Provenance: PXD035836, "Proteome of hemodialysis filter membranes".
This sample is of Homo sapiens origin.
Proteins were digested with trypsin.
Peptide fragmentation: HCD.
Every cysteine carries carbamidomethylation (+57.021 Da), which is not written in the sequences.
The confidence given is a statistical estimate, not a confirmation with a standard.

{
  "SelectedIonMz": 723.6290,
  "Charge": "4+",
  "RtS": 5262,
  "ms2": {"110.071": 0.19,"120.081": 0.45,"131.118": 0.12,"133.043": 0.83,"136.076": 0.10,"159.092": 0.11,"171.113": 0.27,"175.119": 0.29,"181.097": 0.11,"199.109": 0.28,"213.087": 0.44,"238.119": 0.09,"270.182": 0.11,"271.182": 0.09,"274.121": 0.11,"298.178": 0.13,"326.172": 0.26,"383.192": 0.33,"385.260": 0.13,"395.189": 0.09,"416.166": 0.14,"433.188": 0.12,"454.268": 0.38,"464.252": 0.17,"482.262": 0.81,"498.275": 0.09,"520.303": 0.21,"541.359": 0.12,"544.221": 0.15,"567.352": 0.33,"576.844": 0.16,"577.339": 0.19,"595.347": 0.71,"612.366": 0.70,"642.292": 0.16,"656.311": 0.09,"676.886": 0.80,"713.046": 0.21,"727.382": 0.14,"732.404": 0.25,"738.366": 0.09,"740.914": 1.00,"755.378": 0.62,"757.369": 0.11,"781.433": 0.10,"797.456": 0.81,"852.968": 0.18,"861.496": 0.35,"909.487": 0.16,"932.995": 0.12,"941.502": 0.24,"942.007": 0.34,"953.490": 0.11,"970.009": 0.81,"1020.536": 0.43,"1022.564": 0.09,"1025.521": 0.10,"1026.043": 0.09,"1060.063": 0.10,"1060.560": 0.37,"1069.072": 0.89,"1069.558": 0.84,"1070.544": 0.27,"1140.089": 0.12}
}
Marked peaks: y(1) +R (175.119), y(3) +PI (385.260), y(4) +R (541.359), y(4)++ (271.182), y(8)++ (520.303), y(9)++ +L (576.844), y(10)++ +A (612.366), y(11)++ +E (676.886), y(12)++ +Q (740.914), y(13)++ +L (797.456), y(14)++ +Q (861.496), y(15)++ +C (941.502), y(16)++ +G (970.009), y(17)++ +T (1020.536), y(18)++ +P (1069.072), y(18)+++ (713.046), b(2) +PD (213.087), b(3) +L (326.172), b(4) +G (383.192), b(5) +V (482.262), b(6) +L (595.347), b(7) +C (755.378), y(6)-NH3 (781.433), y(7)-NH3 (909.487), y(8)-NH3 (1022.564), y(12)-NH3++ (732.404), y(14)-NH3++ (852.968), y(15)-NH3++ (932.995), y(18)-H2O++ (1060.063), y(18)-NH3++ (1060.560), b(5)-H2O (464.252), b(6)-H2O (577.339), a(3) (298.178), a(5) (454.268), a(6) (567.352), a(7) (727.382), int LG (171.113), int PT-H2O (181.097), int PT (199.109), int LGV (270.182), int LC (274.121), int PTGCQ (544.221), C(cam) immonium (133.043), y(15)++ 13C (942.007)
Ranking: {"PDLGVLCPTGCQLQEALLQQERPIR": "very strong, 99%"}
PTMs: only the fixed ones
Molecular formula: C123H207N37O39S2
Monoisotopic mass: 2890.4793 Da
Cleavages seen: 19 of 24
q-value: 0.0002
Protein: Fibrinogen beta chain (FGB, P02675)
Position in protein: 100-124
Taxon: Homo sapiens
Observed mass: 2890.487 Da
Cleavage: one end was not made by the enzyme